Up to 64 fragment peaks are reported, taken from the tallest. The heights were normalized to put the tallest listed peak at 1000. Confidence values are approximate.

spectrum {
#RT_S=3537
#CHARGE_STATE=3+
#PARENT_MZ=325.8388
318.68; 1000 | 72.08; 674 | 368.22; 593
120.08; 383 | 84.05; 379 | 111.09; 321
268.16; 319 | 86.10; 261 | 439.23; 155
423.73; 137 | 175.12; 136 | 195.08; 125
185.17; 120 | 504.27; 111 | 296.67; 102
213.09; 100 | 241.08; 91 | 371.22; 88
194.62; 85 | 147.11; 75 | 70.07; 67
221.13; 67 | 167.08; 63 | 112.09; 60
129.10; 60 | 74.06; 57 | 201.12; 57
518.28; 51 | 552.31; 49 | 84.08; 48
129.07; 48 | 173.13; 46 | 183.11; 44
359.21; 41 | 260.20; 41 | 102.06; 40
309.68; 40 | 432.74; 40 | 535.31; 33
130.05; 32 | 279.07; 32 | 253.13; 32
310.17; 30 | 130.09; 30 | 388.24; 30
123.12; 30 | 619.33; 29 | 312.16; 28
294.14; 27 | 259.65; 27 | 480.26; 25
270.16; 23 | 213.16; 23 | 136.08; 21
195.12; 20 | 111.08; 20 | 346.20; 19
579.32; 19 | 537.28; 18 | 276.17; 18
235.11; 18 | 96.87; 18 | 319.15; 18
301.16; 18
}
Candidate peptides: {"EEIVGAETK": "45%"}
Observed mass: 974.495 Da
Ions assigned: [(72.08, "Imm-V"), (74.06, "y(1)++"), (84.05, "Imm-E-H2O"), (84.08, "Imm-K-NH3"), (86.10, "Imm-L/I"), (102.06, "a(1)+"), (129.10, "y(1)-H2O+"), (130.09, "y(1)-NH3+"), (147.11, "y(1)+"), (241.08, "b(2)-H2O+"), (253.13, "y(5)++"), (359.21, "y(7)++"), (423.73, "y(8)++")]

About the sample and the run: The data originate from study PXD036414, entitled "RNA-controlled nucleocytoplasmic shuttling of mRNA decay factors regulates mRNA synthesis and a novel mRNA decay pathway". Source organism: Saccharomyces cerevisiae. The study asks how nucleocytoplasmic shuttling of the yeast mRNA decay factor Xrn1, imported by the karyopherin Kap120 through two nuclear localization sequences, controls mRNA synthesis and decay. Proteomics runs profile the interactome of FLAG-tagged Xrn1 purified from yeast. The sample: treatment: anti-FLAG pull-down (bait Xrn1-FLAG); extract: SDS-PAGE in-gel tryptic digest. Proteins were digested with trypsin. Fragmentation: HCD; instrument: Q Exactive.